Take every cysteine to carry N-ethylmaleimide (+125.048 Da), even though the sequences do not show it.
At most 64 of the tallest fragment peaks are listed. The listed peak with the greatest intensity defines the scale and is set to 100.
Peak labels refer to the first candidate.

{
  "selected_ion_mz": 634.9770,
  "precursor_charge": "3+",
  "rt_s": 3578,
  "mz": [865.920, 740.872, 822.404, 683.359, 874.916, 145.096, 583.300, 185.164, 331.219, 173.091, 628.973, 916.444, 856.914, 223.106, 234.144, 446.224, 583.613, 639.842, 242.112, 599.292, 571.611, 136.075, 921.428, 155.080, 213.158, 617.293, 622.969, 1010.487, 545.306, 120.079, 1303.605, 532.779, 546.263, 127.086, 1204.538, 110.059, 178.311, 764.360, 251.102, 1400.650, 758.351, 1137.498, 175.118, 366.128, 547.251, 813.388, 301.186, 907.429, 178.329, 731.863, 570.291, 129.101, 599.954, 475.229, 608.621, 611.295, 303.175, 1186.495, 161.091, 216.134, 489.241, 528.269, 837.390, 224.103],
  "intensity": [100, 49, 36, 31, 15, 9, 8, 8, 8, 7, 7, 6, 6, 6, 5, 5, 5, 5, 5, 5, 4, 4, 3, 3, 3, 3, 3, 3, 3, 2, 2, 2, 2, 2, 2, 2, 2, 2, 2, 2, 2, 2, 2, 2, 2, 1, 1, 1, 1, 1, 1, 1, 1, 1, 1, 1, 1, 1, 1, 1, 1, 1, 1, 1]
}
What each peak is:
175.118	y1 +R
331.219	y2 +R
532.779	y8++
583.300	y9++ +T
639.842	y10++ +L
683.359	y11++ +S
740.872	y12++ +D
822.404	y13++ +Y
865.920	y14++ +S
916.444	y15++ +T
611.295	y15+++
173.091	b2 +AT
731.863	y12-H2O++
856.914	y14-H2O++
907.429	y15-H2O++
155.080	b2-H2O
242.112	b3-H2O
145.096	a2
628.973	prec-H2O+++
223.106	internal SY-CO
251.102	internal SY
366.128	internal SYD
136.075	imm(Y)
Top hit: ATSYDSLTQLYDVDRR
Reliability: 99%
PTMs: none; Calculated monoisotopic mass: 1901.9119 Da; Backbone bonds with an ion: 10 of 15; Neutral mass: 1901.909 Da; Stretches of unproven order: Q9-D14

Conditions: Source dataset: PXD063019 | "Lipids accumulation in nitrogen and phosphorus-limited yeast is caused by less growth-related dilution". Organisms in this study: Yarrowia lipolytica and Rhodotorula toruloides. Sample details: strain: IFO0880; material: cells; method: label-free data-dependent acquisition, Orbitrap Fusion Lumos. Cleaved with trypsin. Method used for fragmentation: HCD.